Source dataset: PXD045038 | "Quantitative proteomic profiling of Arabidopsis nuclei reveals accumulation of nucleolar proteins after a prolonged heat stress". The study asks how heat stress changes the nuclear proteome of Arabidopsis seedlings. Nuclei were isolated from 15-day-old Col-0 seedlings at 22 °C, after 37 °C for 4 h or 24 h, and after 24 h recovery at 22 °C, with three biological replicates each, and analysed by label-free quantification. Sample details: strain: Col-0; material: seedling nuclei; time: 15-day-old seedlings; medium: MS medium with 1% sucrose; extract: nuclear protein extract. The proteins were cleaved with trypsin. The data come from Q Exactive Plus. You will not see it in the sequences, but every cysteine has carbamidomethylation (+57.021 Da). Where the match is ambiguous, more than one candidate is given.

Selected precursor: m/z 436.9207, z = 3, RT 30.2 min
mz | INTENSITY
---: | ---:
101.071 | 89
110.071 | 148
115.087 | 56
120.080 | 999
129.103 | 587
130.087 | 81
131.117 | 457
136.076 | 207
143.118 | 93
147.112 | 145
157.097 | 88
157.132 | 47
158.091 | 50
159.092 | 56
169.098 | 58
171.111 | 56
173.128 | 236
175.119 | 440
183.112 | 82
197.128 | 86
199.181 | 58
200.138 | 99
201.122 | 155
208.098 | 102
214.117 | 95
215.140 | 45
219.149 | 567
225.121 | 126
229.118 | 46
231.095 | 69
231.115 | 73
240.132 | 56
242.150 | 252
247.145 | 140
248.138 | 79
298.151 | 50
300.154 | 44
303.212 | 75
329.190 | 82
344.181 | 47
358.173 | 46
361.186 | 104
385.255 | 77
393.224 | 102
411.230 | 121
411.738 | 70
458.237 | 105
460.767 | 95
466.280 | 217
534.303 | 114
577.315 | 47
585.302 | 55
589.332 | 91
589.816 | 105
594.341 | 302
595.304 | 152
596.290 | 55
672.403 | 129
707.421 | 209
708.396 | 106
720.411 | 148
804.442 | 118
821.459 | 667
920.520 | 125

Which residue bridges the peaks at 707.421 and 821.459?
Between the peaks lies a gap of 114.038, matching asparagine (N), for which the residue mass is 114.043.

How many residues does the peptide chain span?
Length: 10 residues.

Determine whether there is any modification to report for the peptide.
No.

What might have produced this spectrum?
#1 LQFVNLQYKR (confidence 99%)

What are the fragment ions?
120.080: imm(F); 821.459: y(6); 219.149: int(FV-CO); 175.119: y(1); 594.341: y(4); 242.150: b(2); 466.280: y(3); 707.421: y(5); 136.076: imm(Y); 247.145: int(FV); 225.121: b(2)-NH3; 920.520: y(7); 411.230: y(6)++; 804.442: y(6)-NH3; 534.303: y(8)++; 589.816: y(9)-NH3++; 361.186: int(FVN); 214.117: int(VN); 460.767: y(7)++; 101.071: imm(Q); 303.212: y(2); 585.302: b(5)-NH3; 158.091: y(1)-NH3; 577.315: y(4)-NH3

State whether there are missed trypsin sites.
1 altogether: after K9.

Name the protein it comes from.
Large ribosomal subunit protein bL28c (RPL28, O22795), residues 93 to 102; the same sequence is also encoded elsewhere (other genes: 2).

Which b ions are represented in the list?
b2.